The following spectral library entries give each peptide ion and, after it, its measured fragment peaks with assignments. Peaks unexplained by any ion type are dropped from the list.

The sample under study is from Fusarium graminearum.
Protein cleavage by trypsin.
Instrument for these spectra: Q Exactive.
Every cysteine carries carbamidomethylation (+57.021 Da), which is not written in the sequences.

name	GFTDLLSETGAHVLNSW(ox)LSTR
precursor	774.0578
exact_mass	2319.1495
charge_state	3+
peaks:
Mz 175.119 Int 9 [y1]
Mz 177.103 Int 76 [a2]
Mz 183.113 Int 4 [LS-H2O internal]
Mz 189.087 Int 5 [ST internal]
Mz 199.072 Int 5 [TD-H2O internal]
Mz 199.181 Int 5 [LL-CO internal]
Mz 201.124 Int 12 [LS internal]
Mz 205.098 Int 34 [b2]
Mz 209.139 Int 5 [HV-CO internal]
Mz 217.082 Int 23 [TD internal]
Mz 227.176 Int 5 [LL internal]
Mz 229.119 Int 11 [DL internal]
Mz 237.135 Int 5 [HV internal]
Mz 266.125 Int 6 [GAH internal]
Mz 276.167 Int 4 [y2]
Mz 288.135 Int 10 [b3-H2O]
Mz 306.145 Int 12 [b3]
Mz 312.155 Int 7 [TDL-H2O internal]
Mz 318.130 Int 4 [SET internal]
Mz 330.167 Int 17 [TDL internal]
Mz 346.141 Int 7 [FTD-H2O internal]
Mz 363.201 Int 16 [y3]
Mz 364.151 Int 4 [FTD internal]
Mz 365.192 Int 4 [GAHV internal]
Mz 367.171 Int 4 [TGAH internal]
Mz 403.162 Int 15 [b4-H2O]
Mz 421.173 Int 15 [b4]
Mz 443.250 Int 4 [TDLL internal]
Mz 476.283 Int 10 [y4]
Mz 488.251 Int 11 [y8-NH3 2+]
Mz 506.263 Int 11 [a5]
Mz 516.247 Int 13 [b5-H2O]
Mz 534.257 Int 10 [b5]
Mz 614.826 Int 27 [y10 2+]
Mz 629.333 Int 4 [b6-H2O]
Mz 647.338 Int 4 [b6]
Mz 678.355 Int 9 [y5]
Mz 678.853 Int 12 [y12 2+]
Mz 721.367 Int 9 [b14 2+]
Mz 729.383 Int 23 [y13 2+]
Mz 765.396 Int 21 [y6]
Mz 784.897 Int 9 [y14-H2O 2+]
Mz 785.397 Int 11 [y14-NH3 2+]
Mz 793.901 Int 11 [y14 2+]
Mz 828.413 Int 6 [y15-H2O 2+]
Mz 828.913 Int 14 [y15-NH3 2+]
Mz 837.418 Int 85 [y15 2+]
Mz 879.433 Int 52 [y7]
Mz 884.956 Int 8 [y16-H2O 2+]
Mz 885.455 Int 17 [y16-NH3 2+]
Mz 893.961 Int 58 [y16 2+]
Mz 941.992 Int 5 [y17-NH3 2+]
Mz 950.504 Int 18 [y17 2+]
Mz 975.493 Int 5 [y8-NH3]
Mz 992.519 Int 100 [y8]
Mz 999.512 Int 7 [y18-NH3 2+]
Mz 1003.481 Int 5 [b10-H2O]
Mz 1008.014 Int 14 [y18 2+]
Mz 1050.033 Int 5 [y19-NH3 2+]
Mz 1058.545 Int 21 [y19 2+]
Mz 1074.560 Int 6 [y9-NH3]
Mz 1091.587 Int 57 [y9]
Mz 1228.647 Int 40 [y10]
Mz 1299.678 Int 9 [y11]
Mz 1356.703 Int 16 [y12]
Mz 1457.764 Int 12 [y13]
Mz 1586.779 Int 4 [y14]
Mz 1673.814 Int 9 [y15]
$$$$
Probability: 90%

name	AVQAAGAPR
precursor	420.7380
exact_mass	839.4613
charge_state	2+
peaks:
Mz 70.066 Int 14 [immonium P]
Mz 72.082 Int 44 [immonium V]
Mz 84.045 Int 21 [immonium Q-NH3]
Mz 101.072 Int 67 [immonium Q]
Mz 112.088 Int 3 [immonium R-NH3]
Mz 129.066 Int 4 [AG internal]
Mz 143.118 Int 100 [a2]
Mz 157.108 Int 2 [y1-H2O]
Mz 158.093 Int 3 [y1-NH3]
Mz 169.097 Int 2 [AP internal]
Mz 171.113 Int 38 [b2]
Mz 172.108 Int 8 [QA-CO internal]
Mz 175.119 Int 10 [y1]
Mz 200.104 Int 13 [QA internal]
Mz 226.119 Int 5 [GAP internal]
Mz 228.135 Int 8 [VQ internal]
Mz 236.138 Int 9 [y5 2+]
Mz 255.146 Int 31 [y2-NH3]
Mz 271.140 Int 6 [QAA internal]
Mz 272.172 Int 24 [y2]
Mz 299.172 Int 21 [b3]
Mz 326.184 Int 3 [y3-NH3]
Mz 328.163 Int 2 [QAAG internal]
Mz 343.210 Int 8 [y3]
Mz 370.210 Int 7 [b4]
Mz 400.232 Int 60 [y4]
Mz 471.269 Int 63 [y5]
Mz 542.307 Int 74 [y6]
Mz 653.339 Int 13 [y7-NH3]
Mz 670.365 Int 27 [y7]
$$$$
Probability: 99%

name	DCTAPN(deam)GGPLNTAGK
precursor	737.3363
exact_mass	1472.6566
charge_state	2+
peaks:
Mz 115.051 Int 1 [GG internal]
Mz 129.102 Int 3 [y1-H2O]
Mz 145.097 Int 2 [TA-CO internal]
Mz 147.113 Int 2 [y1]
Mz 173.093 Int 3 [TA internal]
Mz 186.125 Int 2 [y2-H2O]
Mz 204.135 Int 7 [y2]
Mz 213.087 Int 2 [PN(deam) internal]
Mz 228.135 Int 11 [LN internal]
Mz 248.071 Int 6 [a2]
Mz 270.109 Int 4 [PN(deam)G internal]
Mz 275.172 Int 5 [y3]
Mz 276.066 Int 28 [b2]
Mz 325.188 Int 1 [PLN internal]
Mz 327.131 Int 3 [PN(deam)GG internal]
Mz 359.103 Int 46 [b3-H2O]
Mz 376.220 Int 5 [y4]
Mz 377.113 Int 20 [b3]
Mz 430.141 Int 22 [b4-H2O]
Mz 448.149 Int 3 [b4]
Mz 490.262 Int 5 [y5]
Mz 513.765 Int 30 [y11 2+]
Mz 537.265 Int 6 [PN(deam)GGPL internal]
Mz 549.282 Int 2 [y12 2+]
Mz 590.800 Int 4 [y13-H2O 2+]
Mz 700.401 Int 6 [y7]
Mz 757.423 Int 6 [y8]
Mz 814.443 Int 23 [y9]
Mz 911.465 Int 3 [y10-H2O]
Mz 929.473 Int 21 [y10]
Mz 1008.516 Int 16 [y11-H2O]
Mz 1026.524 Int 100 [y11]
Mz 1097.554 Int 4 [y12]
$$$$
Probability: 99%

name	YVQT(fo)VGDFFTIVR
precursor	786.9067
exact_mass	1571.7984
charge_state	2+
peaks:
Mz 120.081 Int 10 [immonium F]
Mz 136.076 Int 55 [immonium Y]
Mz 175.119 Int 15 [y1]
Mz 228.134 Int 6 [VQ internal]
Mz 230.114 Int 5 [QT(fo)-CO internal]
Mz 235.144 Int 62 [a2]
Mz 258.109 Int 5 [QT(fo) internal]
Mz 263.139 Int 17 [b2]
Mz 272.124 Int 5 [VGD internal]
Mz 274.187 Int 6 [y2]
Mz 320.124 Int 4 [GDF internal]
Mz 357.178 Int 6 [VQT(fo) internal]
Mz 387.275 Int 7 [y3]
Mz 391.198 Int 11 [b3]
Mz 488.321 Int 13 [y4]
Mz 511.219 Int 4 [DFFT internal]
Mz 520.243 Int 3 [b4]
Mz 635.392 Int 16 [y5]
Mz 646.839 Int 18 [y11-H2O 2+]
Mz 782.455 Int 46 [y6]
Mz 897.478 Int 17 [y7]
Mz 954.507 Int 100 [y8]
Mz 1053.580 Int 35 [y9]
Mz 1164.604 Int 36 [y10-H2O]
Mz 1182.615 Int 19 [y10]
Mz 1293.644 Int 18 [y11-NH3]
Mz 1310.675 Int 35 [y11]
$$$$
Probability: 90%

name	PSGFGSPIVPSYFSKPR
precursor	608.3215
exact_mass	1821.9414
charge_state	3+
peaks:
Mz 136.076 Int 8 [immonium Y]
Mz 157.098 Int 8 [a2]
Mz 167.082 Int 4 [b2-H2O]
Mz 175.120 Int 4 [y1]
Mz 177.102 Int 1 [GF-CO internal]
Mz 183.150 Int 8 [PI-CO internal]
Mz 185.093 Int 11 [b2]
Mz 205.098 Int 1 [GF internal]
Mz 211.145 Int 8 [PI internal]
Mz 224.103 Int 4 [b3-H2O]
Mz 226.155 Int 2 [KP internal]
Mz 242.114 Int 5 [b3]
Mz 255.146 Int 2 [y2-NH3]
Mz 272.171 Int 6 [y2]
Mz 292.130 Int 1 [SGF internal]
Mz 298.178 Int 2 [SPI internal]
Mz 310.213 Int 4 [PIV internal]
Mz 317.688 Int 2 [y5 2+]
Mz 330.146 Int 4 [PSY-H2O internal]
Mz 348.157 Int 4 [PSY internal]
Mz 349.153 Int 3 [SGFG internal]
Mz 355.199 Int 2 [GSPI internal]
Mz 361.188 Int 7 [a4]
Mz 389.182 Int 5 [b4]
Mz 399.220 Int 2 [y6 2+]
Mz 400.267 Int 3 [y3]
Mz 428.196 Int 1 [b5-H2O]
Mz 442.735 Int 3 [y7 2+]
Mz 446.207 Int 4 [b5]
Mz 482.257 Int 3 [y8-H2O 2+]
Mz 487.299 Int 15 [y4]
Mz 491.263 Int 26 [y8 2+]
Mz 495.225 Int 2 [PSYF internal]
Mz 505.244 Int 4 [a6]
Mz 515.226 Int 27 [b6-H2O]
Mz 533.237 Int 24 [b6]
Mz 540.797 Int 3 [y9 2+]
Mz 602.294 Int 3 [a7]
Mz 612.279 Int 6 [b7-H2O]
Mz 617.344 Int 3 [y5-NH3]
Mz 630.289 Int 11 [b7]
Mz 634.368 Int 20 [y5]
Mz 645.868 Int 1 [y11 2+]
Mz 646.367 Int 1 [y11 2+ 13C]
Mz 715.379 Int 9 [a8]
Mz 725.362 Int 11 [b8-H2O]
Mz 743.374 Int 19 [b8]
Mz 797.432 Int 17 [y6]
Mz 814.444 Int 3 [a9]
Mz 824.433 Int 3 [b9-H2O]
Mz 842.444 Int 4 [b9]
Mz 884.465 Int 25 [y7]
Mz 963.508 Int 5 [y8-H2O]
Mz 981.518 Int 100 [y8]
Mz 1080.586 Int 9 [y9]
Mz 1290.720 Int 4 [y11]
Mz 1291.720 Int 5 [y11 13C]
$$$$
Probability: 99%

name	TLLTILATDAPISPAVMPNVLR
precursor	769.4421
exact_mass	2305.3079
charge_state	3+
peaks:
Mz 169.098 Int 15 [AP internal]
Mz 175.120 Int 7 [y1]
Mz 183.150 Int 12 [PI-CO internal]
Mz 185.092 Int 4 [SP internal]
Mz 187.145 Int 31 [a2]
Mz 197.129 Int 4 [b2-H2O]
Mz 199.181 Int 3 [LL-CO internal]
Mz 201.124 Int 3 [IS internal]
Mz 211.145 Int 6 [PI internal]
Mz 212.103 Int 3 [PN internal]
Mz 215.140 Int 33 [b2]
Mz 217.083 Int 4 [TD internal]
Mz 227.177 Int 2 [LL internal]
Mz 238.119 Int 2 [SPA-H2O internal]
Mz 256.130 Int 10 [SPA internal]
Mz 268.166 Int 19 [PAV internal]
Mz 270.110 Int 3 [ATD-H2O internal]
Mz 280.167 Int 8 [PIS-H2O internal]
Mz 284.124 Int 4 [DAP internal]
Mz 288.119 Int 7 [ATD internal]
Mz 288.204 Int 4 [y2]
Mz 298.177 Int 21 [PIS internal]
Mz 298.211 Int 2 [ILA internal]
Mz 299.688 Int 4 [y5 2+]
Mz 310.213 Int 12 [b3-H2O]
Mz 311.171 Int 4 [PNV internal]
Mz 327.203 Int 3 [NVL internal]
Mz 328.224 Int 10 [b3]
Mz 355.198 Int 5 [SPAV internal]
Mz 359.156 Int 5 [ATDA internal]
Mz 365.210 Int 2 [y6 2+]
Mz 369.216 Int 3 [APIS internal]
Mz 399.208 Int 3 [PAVM internal]
Mz 399.260 Int 2 [TILA internal]
Mz 401.204 Int 3 [LATD internal]
Mz 411.261 Int 25 [b4-H2O]
Mz 424.256 Int 2 [PNVL internal]
Mz 429.271 Int 12 [b4]
Mz 441.308 Int 4 [LLTI internal]
Mz 498.789 Int 11 [y9 2+]
Mz 501.317 Int 5 [y4]
Mz 524.345 Int 18 [b5-H2O]
Mz 565.334 Int 3 [PISPAV internal]
Mz 581.343 Int 5 [y5-NH3]
Mz 598.369 Int 67 [y5]
Mz 637.431 Int 8 [b6-H2O]
Mz 647.374 Int 4 [y12 2+]
Mz 655.440 Int 5 [b6]
Mz 712.388 Int 3 [y6-NH3]
Mz 726.477 Int 3 [b7]
Mz 729.410 Int 46 [y6]
Mz 731.407 Int 4 [y14-H2O 2+]
Mz 809.515 Int 3 [b8-H2O]
Mz 828.479 Int 43 [y7]
Mz 882.495 Int 5 [y8-NH3]
Mz 899.515 Int 27 [y8]
Mz 942.547 Int 6 [b9]
Mz 979.546 Int 3 [y9-NH3]
Mz 995.575 Int 8 [b10-H2O]
Mz 996.570 Int 100 [y9]
Mz 1013.589 Int 7 [b10]
Mz 1083.601 Int 42 [y10]
Mz 1196.685 Int 10 [y11]
Mz 1293.738 Int 28 [y12]
$$$$
Probability: 99%